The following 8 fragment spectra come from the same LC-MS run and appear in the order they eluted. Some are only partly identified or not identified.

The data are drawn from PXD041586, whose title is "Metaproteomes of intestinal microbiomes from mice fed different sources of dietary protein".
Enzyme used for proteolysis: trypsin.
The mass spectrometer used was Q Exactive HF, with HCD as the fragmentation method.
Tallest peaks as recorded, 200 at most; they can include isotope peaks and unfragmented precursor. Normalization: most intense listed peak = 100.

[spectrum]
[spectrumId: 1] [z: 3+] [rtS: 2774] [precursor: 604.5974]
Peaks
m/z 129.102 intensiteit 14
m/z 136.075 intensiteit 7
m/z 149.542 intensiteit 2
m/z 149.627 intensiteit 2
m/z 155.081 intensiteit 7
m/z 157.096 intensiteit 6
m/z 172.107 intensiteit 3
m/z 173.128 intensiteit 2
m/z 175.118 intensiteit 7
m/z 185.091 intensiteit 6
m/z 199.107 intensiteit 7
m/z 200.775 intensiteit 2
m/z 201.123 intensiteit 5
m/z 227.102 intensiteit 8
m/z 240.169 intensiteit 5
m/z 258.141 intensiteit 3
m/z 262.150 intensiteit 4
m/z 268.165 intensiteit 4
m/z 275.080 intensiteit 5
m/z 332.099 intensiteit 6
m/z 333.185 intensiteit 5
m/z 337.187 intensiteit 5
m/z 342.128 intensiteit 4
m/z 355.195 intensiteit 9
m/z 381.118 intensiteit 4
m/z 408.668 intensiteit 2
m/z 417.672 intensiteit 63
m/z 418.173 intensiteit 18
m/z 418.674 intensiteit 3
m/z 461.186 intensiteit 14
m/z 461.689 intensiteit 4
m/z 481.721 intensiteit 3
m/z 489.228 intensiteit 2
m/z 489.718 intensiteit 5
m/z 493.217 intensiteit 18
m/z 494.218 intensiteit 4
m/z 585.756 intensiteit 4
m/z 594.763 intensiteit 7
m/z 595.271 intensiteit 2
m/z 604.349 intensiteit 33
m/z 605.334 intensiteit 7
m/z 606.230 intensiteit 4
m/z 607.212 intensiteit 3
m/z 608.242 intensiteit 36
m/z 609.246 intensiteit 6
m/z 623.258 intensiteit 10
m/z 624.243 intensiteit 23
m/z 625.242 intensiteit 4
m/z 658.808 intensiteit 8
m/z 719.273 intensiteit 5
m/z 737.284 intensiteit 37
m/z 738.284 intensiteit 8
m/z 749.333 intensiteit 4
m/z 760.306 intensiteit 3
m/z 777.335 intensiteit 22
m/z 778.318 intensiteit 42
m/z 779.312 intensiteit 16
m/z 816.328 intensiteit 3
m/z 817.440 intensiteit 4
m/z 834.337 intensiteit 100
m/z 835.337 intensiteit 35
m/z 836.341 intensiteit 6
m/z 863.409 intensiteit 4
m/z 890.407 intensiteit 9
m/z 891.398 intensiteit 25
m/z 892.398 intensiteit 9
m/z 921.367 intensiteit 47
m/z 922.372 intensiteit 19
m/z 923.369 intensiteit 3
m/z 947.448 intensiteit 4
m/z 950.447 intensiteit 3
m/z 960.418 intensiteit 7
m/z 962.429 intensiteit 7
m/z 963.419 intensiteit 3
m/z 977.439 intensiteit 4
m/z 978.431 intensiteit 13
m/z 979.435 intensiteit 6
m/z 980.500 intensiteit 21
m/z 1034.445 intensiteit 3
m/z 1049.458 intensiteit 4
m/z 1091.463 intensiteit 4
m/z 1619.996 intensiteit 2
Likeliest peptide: KN[Deamidated]C[Carbamidomethyl]GYPGISPEDC[Carbamidomethyl]ASR (0.98)
Modifications: deamidation on N2, carbamidomethylation on C3 and carbamidomethylation on C13; Monoisotopic mass: 1810.7614 Da; Residues whose order the peaks leave open: K1-Y5
Ion assignments: 175.118 (y1); 262.150 (y2); 333.185 (y3); 493.217 (y4); 608.242 (y5); 737.284 (y6); 834.337 (y7); 417.672 (y7^2); 921.367 (y8); 1034.445 (y9); 1091.463 (y10); 594.763 (y11^2); 624.243 (b5); 778.318 (b7); 891.398 (b8); 978.431 (b9); 489.718 (b9^2); 719.273 (y6-H2O); 816.328 (y7-H2O); 408.668 (y7-H2O^2); 585.756 (y11-H2O^2); 227.102 (b2-NH3); 606.230 (b5-H2O); 607.212 (b5-NH3); 760.306 (b7-H2O); 960.418 (b9-H2O); 863.409 (a8); 155.081 (int. PG); 157.096 (int. SP-CO); 173.128 (int. IS-CO); 185.091 (int. SP); 201.123 (int. IS); 258.141 (int. GIS); 268.165 (int. PGI); 342.128 (int. PED); 355.195 (int. PGIS); 381.118 (int. C[Carbamidomethyl]GY); 136.075 (imm Y); 418.173 (y7^2 13C); 418.674 (y7^2 13C2); 494.218 (y4 13C); 609.246 (y5 13C); 625.242 (b5 13C); 738.284 (y6 13C); 835.337 (y7 13C); 836.341 (y7 13C2); 892.398 (b8 13C); 922.372 (y8 13C); 923.369 (y8 13C2); 979.435 (b9 13C)

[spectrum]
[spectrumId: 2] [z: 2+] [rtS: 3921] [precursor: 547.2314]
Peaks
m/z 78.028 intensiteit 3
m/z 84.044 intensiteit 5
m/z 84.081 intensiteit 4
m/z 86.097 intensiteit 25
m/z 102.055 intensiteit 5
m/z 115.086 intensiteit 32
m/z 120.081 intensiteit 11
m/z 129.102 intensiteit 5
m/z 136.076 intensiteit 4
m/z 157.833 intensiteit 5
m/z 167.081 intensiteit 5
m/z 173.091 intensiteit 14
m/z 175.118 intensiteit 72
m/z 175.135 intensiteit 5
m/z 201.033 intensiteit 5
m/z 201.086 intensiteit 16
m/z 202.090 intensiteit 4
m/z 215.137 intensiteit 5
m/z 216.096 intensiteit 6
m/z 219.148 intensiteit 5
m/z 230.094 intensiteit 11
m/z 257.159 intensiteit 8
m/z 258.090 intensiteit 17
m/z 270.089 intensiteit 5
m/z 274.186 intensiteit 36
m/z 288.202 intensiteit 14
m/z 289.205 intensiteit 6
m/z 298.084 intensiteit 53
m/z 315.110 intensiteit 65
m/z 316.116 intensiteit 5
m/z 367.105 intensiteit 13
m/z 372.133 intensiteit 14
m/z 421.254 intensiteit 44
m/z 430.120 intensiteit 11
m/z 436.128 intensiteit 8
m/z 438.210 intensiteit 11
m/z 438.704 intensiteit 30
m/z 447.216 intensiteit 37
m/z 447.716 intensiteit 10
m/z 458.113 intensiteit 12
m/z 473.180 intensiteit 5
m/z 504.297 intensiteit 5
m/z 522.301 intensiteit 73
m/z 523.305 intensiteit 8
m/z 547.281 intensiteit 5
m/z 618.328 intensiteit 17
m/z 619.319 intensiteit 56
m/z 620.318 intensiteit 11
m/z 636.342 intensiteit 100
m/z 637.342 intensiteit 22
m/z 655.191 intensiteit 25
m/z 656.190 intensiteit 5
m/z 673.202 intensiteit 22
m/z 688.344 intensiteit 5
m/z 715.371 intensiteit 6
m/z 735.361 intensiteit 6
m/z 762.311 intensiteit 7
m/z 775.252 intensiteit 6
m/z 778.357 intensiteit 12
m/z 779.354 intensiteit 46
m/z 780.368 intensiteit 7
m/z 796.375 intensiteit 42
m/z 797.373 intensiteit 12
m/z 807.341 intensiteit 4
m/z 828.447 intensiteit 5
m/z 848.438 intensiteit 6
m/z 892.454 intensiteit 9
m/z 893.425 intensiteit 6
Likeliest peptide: C[Pyro-carbamidomethyl]GPC[Carbamidomethyl]NTFVR (0.75)
Ion assignments: 175.118 (y1); 274.186 (y2); 421.254 (y3); 522.301 (y4); 636.342 (y5); 796.375 (y6); 893.425 (y7); 447.216 (y7^2); 201.033 (b2); 298.084 (b3); 458.113 (b4); 673.202 (b6); 257.159 (y2-NH3); 618.328 (y5-H2O); 619.319 (y5-NH3); 778.357 (y6-H2O); 779.354 (y6-NH3); 438.210 (y7-H2O^2); 438.704 (y7-NH3^2); 655.191 (b6-H2O); 270.089 (a3); 430.120 (a4); 216.096 (int. NT); 230.094 (int. PC[Carbamidomethyl]-CO); 258.090 (int. PC[Carbamidomethyl]); 315.110 (int. GPC[Carbamidomethyl]); 372.133 (int. PC[Carbamidomethyl]N); 473.180 (int. PC[Carbamidomethyl]NT); 120.081 (imm F); 316.116 (int. GPC[Carbamidomethyl] 13C); 447.716 (y7^2 13C); 523.305 (y4 13C); 620.318 (y5-NH3 13C); 637.342 (y5 13C); 656.190 (b6-H2O 13C); 797.373 (y6 13C)

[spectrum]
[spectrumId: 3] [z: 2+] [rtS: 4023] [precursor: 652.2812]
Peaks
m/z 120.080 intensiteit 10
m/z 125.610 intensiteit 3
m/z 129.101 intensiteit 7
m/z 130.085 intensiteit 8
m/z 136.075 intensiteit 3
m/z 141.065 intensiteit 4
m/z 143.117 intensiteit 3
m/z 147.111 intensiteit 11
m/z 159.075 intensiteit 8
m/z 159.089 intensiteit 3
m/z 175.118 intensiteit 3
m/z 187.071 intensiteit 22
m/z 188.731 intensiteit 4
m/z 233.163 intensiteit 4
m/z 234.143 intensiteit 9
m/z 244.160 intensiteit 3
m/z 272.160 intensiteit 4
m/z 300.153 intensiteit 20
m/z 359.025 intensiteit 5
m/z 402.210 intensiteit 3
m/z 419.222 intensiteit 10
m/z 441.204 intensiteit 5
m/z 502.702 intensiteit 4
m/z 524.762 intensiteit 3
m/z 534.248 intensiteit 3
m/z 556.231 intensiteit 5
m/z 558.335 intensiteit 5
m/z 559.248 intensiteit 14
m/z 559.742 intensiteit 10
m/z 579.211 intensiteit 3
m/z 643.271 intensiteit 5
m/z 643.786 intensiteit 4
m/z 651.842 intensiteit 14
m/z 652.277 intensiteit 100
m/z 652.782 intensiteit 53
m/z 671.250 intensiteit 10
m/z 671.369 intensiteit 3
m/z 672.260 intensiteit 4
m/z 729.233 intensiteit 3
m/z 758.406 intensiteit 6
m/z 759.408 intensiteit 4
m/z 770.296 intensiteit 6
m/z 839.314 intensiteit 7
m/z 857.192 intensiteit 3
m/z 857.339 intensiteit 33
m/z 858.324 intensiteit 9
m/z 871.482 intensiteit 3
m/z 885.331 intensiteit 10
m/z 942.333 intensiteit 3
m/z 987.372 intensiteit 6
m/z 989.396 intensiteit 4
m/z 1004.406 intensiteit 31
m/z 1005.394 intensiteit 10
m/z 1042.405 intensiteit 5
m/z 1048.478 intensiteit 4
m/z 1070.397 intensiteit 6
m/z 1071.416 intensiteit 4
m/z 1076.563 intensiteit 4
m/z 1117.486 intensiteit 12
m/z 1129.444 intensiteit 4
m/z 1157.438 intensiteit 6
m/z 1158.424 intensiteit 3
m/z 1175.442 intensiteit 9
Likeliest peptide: GELFWDDGQSK and a sodium ion in place of a proton (+21.982 Da), position not fixed by the fragments (0.90)
Ion assignments: 147.111 (y1); 234.143 (y2); 419.222 (y4); 556.231 (y5); 671.250 (y6); 857.339 (y7); 1004.406 (y8); 502.702 (y8^2); 1117.486 (y9); 559.248 (y9^2); 187.071 (b2); 300.153 (b3); 885.331 (b7); 1070.397 (b9); 1157.438 (b10); 129.101 (y1-H2O); 130.085 (y1-NH3); 839.314 (y7-H2O); 987.372 (y8-NH3); 159.075 (a2); 272.160 (a3); 1129.444 (a10); 643.271 (prec-H2O^2); 652.277 (prec^2); 120.080 (imm F); 159.089 (imm W); 652.782 (prec^2 13C); 672.260 (y6 13C)

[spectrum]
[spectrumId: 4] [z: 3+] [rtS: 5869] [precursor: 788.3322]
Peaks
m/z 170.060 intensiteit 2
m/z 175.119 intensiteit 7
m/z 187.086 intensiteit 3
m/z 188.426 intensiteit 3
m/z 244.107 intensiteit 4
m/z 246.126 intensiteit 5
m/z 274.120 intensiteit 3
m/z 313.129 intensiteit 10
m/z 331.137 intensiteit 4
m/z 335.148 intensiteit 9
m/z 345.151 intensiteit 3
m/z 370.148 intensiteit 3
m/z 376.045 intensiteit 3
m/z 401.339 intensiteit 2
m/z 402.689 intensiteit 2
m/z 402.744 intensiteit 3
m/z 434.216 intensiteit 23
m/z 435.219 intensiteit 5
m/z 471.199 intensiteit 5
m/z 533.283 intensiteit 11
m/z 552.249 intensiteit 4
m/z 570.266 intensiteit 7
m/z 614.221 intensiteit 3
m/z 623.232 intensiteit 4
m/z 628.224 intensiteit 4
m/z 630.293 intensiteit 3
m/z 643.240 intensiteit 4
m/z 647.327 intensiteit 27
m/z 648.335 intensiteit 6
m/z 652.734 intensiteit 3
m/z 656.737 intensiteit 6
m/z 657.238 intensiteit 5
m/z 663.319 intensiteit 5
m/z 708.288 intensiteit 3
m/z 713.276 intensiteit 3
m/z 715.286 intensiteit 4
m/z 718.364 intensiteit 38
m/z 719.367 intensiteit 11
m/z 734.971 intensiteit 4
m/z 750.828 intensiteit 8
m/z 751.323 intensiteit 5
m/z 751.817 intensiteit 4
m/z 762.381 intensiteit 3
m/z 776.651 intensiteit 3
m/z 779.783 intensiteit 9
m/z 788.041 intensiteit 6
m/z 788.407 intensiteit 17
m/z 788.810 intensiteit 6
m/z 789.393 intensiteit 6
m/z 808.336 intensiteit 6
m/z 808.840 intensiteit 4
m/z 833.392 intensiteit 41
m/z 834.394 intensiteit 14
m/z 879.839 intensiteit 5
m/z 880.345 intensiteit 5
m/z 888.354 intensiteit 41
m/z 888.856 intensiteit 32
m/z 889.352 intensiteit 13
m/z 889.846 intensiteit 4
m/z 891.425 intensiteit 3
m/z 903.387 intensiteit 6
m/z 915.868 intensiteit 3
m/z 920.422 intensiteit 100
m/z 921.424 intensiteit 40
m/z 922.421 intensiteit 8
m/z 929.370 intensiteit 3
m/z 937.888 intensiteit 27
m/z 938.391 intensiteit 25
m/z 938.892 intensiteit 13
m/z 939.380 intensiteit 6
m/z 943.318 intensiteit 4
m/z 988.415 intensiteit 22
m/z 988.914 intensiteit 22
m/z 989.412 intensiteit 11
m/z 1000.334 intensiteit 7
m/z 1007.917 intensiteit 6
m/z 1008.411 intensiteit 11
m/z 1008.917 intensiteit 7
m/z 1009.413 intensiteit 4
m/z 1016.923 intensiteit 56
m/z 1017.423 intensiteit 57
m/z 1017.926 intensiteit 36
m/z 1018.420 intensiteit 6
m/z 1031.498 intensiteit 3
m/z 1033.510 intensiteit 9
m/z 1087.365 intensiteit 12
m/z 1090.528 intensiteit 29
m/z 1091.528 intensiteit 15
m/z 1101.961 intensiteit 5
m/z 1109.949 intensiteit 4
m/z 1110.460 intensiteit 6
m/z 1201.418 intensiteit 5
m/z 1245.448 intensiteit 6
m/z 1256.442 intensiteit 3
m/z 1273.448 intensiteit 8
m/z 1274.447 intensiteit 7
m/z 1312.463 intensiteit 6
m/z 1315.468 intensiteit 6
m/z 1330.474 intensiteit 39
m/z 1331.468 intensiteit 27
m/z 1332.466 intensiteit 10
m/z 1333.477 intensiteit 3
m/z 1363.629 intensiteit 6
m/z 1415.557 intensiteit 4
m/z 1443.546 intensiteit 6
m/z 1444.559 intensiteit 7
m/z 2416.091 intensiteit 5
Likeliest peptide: GSWGTVC[Carbamidomethyl]DDSWGISDANVVC[Carbamidomethyl]R plus a sodium ion in place of a proton (+21.982 Da), site not determined (0.90)
Ion assignments: 175.119 (y1); 335.148 (y2); 434.216 (y3); 533.283 (y4); 647.327 (y5); 718.364 (y6); 833.392 (y7); 920.422 (y8); 1033.510 (y9); 1090.528 (y10); 1363.629 (y12); 750.828 (y13^2); 808.336 (y14^2); 888.354 (y15^2); 937.888 (y16^2); 988.415 (y17^2); 1016.923 (y18^2); 1109.949 (y19^2); 331.137 (b3); 1000.334 (b9); 1087.365 (b10); 1273.448 (b11); 1330.474 (b12); 1443.546 (b13); 630.293 (y5-NH3); 903.387 (y8-NH3); 879.839 (y15-NH3^2); 929.370 (y16-NH3^2); 1007.917 (y18-H2O^2); 1008.411 (y18-NH3^2); 313.129 (b3-H2O); 370.148 (b4-H2O); 471.199 (b5-H2O); 570.266 (b6-H2O); 1312.463 (b12-H2O); 1245.448 (a11); 1415.557 (a13); 244.107 (int. WG); 274.120 (int. SW); 435.219 (y3 13C); 648.335 (y5 13C); 719.367 (y6 13C); 751.323 (y13^2 13C); 808.840 (y14^2 13C); 834.394 (y7 13C); 880.345 (y15-NH3^2 13C); 888.856 (y15^2 13C); 889.352 (y15^2 13C2); 889.846 (y15^2 13C3); 921.424 (y8 13C); 922.421 (y8 13C2); 938.391 (y16^2 13C); 938.892 (y16^2 13C2); 988.914 (y17^2 13C); 989.412 (y17^2 13C2); 1008.917 (y18-NH3^2 13C); 1009.413 (y18-NH3^2 13C2); 1017.423 (y18^2 13C); 1017.926 (y18^2 13C2); 1018.420 (y18^2 13C3); 1091.528 (y10 13C); 1110.460 (y19^2 13C); 1274.447 (b11 13C); 1331.468 (b12 13C); 1332.466 (b12 13C2); 1333.477 (b12 13C3); 1444.559 (b13 13C)

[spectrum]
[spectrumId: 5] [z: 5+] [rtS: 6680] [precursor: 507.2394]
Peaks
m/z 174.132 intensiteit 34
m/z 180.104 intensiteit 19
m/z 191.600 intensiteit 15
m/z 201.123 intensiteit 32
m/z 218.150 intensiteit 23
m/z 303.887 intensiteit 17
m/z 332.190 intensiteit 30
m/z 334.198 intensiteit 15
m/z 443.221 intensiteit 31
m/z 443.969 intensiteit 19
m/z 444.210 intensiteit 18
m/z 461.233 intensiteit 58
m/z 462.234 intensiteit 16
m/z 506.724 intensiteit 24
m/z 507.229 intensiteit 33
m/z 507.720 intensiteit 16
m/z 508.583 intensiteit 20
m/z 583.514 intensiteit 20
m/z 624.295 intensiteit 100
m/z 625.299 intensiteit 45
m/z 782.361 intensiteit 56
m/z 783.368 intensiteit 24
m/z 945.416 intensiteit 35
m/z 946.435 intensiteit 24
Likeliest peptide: SIM[Oxidation]EAHFVHFNKEYGTYENAK with an M+1 precursor (0.85)
Modifications: oxidation on M3; Monoisotopic mass: 2530.1587 Da; Residues whose order the peaks leave open: S1-I2, M3-E13, G15-T16, A20-K21
Ion assignments: 218.150 (y2); 332.190 (y3); 461.233 (y4); 624.295 (y5); 782.361 (y7); 945.416 (y8); 201.123 (b2); 443.221 (y4-H2O); 444.210 (y4-NH3); 462.234 (y4 13C); 625.299 (y5 13C); 783.368 (y7 13C)

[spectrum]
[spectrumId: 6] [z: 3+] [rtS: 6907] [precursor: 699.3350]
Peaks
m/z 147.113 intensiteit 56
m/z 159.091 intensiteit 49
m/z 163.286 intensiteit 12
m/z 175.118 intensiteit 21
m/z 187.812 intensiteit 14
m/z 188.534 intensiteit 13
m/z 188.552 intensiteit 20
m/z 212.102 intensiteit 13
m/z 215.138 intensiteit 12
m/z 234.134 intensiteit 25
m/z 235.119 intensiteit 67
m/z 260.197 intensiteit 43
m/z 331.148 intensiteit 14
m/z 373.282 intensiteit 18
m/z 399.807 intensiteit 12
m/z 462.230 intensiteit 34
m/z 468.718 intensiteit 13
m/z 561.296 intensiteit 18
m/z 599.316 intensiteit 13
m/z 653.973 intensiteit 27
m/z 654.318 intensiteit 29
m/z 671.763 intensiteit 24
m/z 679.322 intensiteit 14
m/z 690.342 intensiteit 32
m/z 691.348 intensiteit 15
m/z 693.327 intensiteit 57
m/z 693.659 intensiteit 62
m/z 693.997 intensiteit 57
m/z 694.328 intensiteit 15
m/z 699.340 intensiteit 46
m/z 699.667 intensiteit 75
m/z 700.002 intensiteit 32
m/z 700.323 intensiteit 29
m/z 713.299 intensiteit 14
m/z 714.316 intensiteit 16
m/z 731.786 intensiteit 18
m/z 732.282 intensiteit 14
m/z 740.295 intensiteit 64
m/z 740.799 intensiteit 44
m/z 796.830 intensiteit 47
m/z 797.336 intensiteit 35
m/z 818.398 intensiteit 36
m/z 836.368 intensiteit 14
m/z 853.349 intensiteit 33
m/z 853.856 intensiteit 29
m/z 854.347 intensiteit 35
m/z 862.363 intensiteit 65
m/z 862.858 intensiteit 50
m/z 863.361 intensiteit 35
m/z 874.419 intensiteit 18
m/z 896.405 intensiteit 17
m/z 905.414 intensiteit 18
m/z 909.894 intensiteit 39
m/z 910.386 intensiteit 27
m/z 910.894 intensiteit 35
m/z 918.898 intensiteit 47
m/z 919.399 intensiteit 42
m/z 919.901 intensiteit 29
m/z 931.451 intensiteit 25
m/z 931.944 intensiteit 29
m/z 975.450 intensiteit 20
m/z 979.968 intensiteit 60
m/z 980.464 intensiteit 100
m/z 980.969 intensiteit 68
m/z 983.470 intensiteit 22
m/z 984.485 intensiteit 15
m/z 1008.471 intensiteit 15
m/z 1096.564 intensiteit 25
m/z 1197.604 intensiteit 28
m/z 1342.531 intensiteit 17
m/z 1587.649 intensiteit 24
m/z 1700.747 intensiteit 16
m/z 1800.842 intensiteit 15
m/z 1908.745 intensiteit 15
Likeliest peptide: HPNYNSWTLDNDIMLIK and a sodium ion in place of a proton (+21.982 Da), position not fixed by the fragments (0.90)
Ion assignments: 147.113 (y1); 260.197 (y2); 373.282 (y3); 983.470 (y8); 1096.564 (y9); 1197.604 (y10); 599.316 (y10^2); 874.419 (y14^2); 931.451 (y15^2); 979.968 (y16^2); 235.119 (b2); 713.299 (b6); 740.295 (b12^2); 796.830 (b13^2); 862.363 (b14^2); 918.898 (b15^2); 975.450 (b16^2); 331.148 (b3-H2O); 731.786 (b12-NH3^2); 853.349 (b14-H2O^2); 909.894 (b15-H2O^2); 693.327 (prec-H2O^3); 212.102 (int. PN); 215.138 (int. TL); 159.091 (imm W); 693.659 (prec-H2O^3 13C); 693.997 (prec-H2O^3 13C2); 694.328 (prec-H2O^3 13C3); 732.282 (b12-NH3^2 13C); 740.799 (b12^2 13C); 797.336 (b13^2 13C); 853.856 (b14-H2O^2 13C); 862.858 (b14^2 13C); 863.361 (b14^2 13C2); 919.399 (b15^2 13C); 919.901 (b15^2 13C2); 980.464 (y16^2 13C); 980.969 (y16^2 13C2)

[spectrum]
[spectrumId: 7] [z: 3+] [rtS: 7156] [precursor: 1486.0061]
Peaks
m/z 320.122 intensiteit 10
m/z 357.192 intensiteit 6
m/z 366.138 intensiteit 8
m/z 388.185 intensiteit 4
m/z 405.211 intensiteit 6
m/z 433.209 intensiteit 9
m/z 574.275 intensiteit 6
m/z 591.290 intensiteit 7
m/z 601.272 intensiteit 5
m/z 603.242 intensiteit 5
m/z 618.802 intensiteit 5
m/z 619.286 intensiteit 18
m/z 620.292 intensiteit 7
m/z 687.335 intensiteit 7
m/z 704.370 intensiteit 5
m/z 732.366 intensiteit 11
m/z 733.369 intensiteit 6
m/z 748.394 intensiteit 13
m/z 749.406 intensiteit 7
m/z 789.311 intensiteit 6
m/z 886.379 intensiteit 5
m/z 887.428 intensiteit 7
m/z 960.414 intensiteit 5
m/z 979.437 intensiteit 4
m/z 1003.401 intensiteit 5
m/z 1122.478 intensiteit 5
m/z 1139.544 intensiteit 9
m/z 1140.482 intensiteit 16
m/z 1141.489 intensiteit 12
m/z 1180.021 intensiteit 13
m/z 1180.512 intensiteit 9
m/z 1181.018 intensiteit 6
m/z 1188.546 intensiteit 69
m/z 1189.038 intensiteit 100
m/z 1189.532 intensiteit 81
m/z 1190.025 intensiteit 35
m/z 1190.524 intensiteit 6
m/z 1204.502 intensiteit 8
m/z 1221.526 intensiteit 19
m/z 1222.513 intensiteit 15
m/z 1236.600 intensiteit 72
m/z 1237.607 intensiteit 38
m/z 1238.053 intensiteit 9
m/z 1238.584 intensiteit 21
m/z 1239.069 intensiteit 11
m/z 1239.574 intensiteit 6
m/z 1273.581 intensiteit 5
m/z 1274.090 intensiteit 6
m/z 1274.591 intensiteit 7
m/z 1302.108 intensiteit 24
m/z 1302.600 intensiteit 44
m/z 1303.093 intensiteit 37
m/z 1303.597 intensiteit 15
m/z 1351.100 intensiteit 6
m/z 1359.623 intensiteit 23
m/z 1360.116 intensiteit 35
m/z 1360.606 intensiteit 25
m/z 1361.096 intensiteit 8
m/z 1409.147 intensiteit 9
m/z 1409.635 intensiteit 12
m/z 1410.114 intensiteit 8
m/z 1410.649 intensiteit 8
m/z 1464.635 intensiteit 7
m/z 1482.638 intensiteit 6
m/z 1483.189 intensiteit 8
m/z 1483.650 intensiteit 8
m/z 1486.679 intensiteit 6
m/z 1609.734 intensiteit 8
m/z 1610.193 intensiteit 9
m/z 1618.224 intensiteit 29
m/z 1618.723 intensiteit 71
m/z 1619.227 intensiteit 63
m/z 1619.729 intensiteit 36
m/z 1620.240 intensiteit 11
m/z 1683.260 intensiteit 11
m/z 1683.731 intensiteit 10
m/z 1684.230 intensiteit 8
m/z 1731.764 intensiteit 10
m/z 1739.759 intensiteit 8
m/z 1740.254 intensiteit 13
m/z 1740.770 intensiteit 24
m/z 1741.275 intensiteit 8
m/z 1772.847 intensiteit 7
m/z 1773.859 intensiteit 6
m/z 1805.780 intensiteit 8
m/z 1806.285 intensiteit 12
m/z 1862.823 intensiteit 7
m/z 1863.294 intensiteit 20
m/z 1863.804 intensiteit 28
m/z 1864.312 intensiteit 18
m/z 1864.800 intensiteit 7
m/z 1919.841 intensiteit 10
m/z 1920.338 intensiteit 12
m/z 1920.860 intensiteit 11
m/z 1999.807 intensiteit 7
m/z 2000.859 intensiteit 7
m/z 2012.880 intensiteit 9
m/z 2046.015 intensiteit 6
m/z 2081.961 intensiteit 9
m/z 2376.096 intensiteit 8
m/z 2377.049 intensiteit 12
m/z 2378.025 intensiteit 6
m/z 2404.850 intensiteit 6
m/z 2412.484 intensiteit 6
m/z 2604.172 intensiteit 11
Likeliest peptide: FDGLWIDMNEPSSFVN[Deamidated]GAVPSGC[Carbamidomethyl]SDATLNHPPYMPYLEAR (0.80)
Ion assignments: 748.394 (y6); 1139.544 (y9); 1236.600 (y10); 618.802 (y10^2); 687.335 (y11^2); 1772.847 (y15); 2376.096 (y21); 1188.546 (y21^2); 1238.053 (y22^2); 1273.581 (y23^2); 1302.108 (y24^2); 1359.623 (y25^2); 1409.147 (y26^2); 1618.224 (y30^2); 1739.759 (y32^2); 1862.823 (y34^2); 320.122 (b3); 433.209 (b4); 619.286 (b5); 732.366 (b6); 1221.526 (b10); 357.192 (y3-H2O); 979.437 (y17-NH3^2); 1180.021 (y21-NH3^2); 1351.100 (y25-NH3^2); 1609.734 (y30-NH3^2); 601.272 (b5-H2O); 960.414 (b8-H2O); 1204.502 (b10-NH3); 405.211 (a4); 591.290 (a5); 704.370 (a6); 620.292 (b5 13C); 733.369 (b6 13C); 1189.038 (y21^2 13C); 1189.532 (y21^2 13C2); 1190.025 (y21^2 13C3); 1237.607 (y10 13C); 1274.090 (y23^2 13C); 1274.591 (y23^2 13C2); 1302.600 (y24^2 13C); 1303.093 (y24^2 13C2); 1303.597 (y24^2 13C3); 1360.116 (y25^2 13C); 1360.606 (y25^2 13C2); 1618.723 (y30^2 13C); 1619.227 (y30^2 13C2); 1619.729 (y30^2 13C3); 1740.254 (y32^2 13C); 1740.770 (y32^2 13C2); 1741.275 (y32^2 13C3); 1773.859 (y15 13C)

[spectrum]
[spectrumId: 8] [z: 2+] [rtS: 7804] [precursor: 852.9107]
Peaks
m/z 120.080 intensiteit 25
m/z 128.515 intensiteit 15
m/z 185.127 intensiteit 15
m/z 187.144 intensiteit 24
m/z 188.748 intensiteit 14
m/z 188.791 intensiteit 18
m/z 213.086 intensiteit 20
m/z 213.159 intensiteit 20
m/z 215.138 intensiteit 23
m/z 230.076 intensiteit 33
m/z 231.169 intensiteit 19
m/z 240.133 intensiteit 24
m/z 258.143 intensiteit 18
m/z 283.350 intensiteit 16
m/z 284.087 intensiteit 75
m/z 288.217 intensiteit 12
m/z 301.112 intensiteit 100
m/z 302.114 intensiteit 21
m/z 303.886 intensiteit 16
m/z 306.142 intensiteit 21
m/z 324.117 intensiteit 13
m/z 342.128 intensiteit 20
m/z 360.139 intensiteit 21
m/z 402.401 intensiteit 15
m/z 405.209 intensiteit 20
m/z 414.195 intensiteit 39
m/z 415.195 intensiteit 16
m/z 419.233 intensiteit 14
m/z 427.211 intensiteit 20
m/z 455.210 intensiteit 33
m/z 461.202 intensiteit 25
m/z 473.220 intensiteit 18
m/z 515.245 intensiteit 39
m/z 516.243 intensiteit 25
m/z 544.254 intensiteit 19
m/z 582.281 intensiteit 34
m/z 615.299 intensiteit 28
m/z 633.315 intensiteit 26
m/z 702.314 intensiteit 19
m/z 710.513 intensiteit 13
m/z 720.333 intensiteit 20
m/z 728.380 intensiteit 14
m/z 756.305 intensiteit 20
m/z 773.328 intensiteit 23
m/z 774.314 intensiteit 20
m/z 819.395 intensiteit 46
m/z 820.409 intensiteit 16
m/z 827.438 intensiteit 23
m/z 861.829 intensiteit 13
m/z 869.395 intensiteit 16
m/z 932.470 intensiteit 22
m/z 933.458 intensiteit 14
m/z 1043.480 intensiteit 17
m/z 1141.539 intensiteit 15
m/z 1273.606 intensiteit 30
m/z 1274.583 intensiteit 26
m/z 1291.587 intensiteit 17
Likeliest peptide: VSAFIDWIEETIAN[Ammonia-loss]N (0.35); alternatively VSAFIDWIEETIANN[Ammonia-loss] (0.35)
The doubt is over which residue is modified.
Ion assignments (top candidate): 230.076 (y2); 301.112 (y3); 414.195 (y4); 515.245 (y5); 773.328 (y7); 258.143 (b3); 405.209 (b4); 633.315 (b6); 819.395 (b7); 932.470 (b8); 1291.587 (b11); 284.087 (y3-NH3); 756.305 (y7-NH3); 869.395 (y8-NH3); 240.133 (b3-H2O); 615.299 (b6-H2O); 1273.606 (b11-H2O); 185.127 (int. IA); 187.144 (int. TI-CO); 215.138 (int. TI); 306.142 (int. SAF); 342.128 (int. EET-H2O); 360.139 (int. EET); 415.195 (int. IDW); 473.220 (int. IEET); 120.080 (imm F); 302.114 (y3 13C)